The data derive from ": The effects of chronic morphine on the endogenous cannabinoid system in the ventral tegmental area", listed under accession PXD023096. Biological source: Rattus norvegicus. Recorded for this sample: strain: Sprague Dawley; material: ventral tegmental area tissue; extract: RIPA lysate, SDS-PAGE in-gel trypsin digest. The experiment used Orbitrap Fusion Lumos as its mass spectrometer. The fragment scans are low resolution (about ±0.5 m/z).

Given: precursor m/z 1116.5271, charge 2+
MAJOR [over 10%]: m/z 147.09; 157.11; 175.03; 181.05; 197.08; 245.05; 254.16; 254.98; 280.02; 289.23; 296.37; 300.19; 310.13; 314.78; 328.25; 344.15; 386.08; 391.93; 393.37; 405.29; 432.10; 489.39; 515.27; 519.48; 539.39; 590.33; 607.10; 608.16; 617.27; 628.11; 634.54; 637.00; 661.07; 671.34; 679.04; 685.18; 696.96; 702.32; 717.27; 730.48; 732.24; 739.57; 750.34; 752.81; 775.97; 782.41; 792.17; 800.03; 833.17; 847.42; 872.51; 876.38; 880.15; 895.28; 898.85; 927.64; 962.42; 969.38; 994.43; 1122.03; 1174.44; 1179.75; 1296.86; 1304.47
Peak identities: none
Shortlist: no reliable match